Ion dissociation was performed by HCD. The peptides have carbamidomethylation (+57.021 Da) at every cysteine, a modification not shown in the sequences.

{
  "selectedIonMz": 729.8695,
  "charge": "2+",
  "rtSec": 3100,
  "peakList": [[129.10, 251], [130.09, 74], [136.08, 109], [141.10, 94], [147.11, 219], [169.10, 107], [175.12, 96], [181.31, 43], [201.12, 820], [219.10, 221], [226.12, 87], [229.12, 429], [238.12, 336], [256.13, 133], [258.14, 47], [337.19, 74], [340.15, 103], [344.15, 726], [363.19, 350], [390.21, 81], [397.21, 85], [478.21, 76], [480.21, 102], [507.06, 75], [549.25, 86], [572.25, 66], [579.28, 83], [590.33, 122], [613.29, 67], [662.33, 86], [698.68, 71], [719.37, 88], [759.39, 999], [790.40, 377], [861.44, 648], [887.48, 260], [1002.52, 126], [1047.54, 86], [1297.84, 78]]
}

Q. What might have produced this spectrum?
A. DIDLDKPLADSEK
Assignment confidence: 99%

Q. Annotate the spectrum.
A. y1-H2O at 129.10; y1-NH3 at 130.09; y1 at 147.11; a2 at 201.12; b2 at 229.12; y2-H2O at 258.14; b3 at 344.15; y3 at 363.19; internal PLAD at 397.21; y4 at 478.21; y5 at 549.25; b5 at 572.25; y6 at 662.33; y7 at 759.39; y8 at 887.48; y9 at 1002.52

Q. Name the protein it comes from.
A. AP-3 complex subunit delta-1 (AP3D1, O14617), residues 803 to 815.

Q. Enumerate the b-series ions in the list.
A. b2, b3 and b5.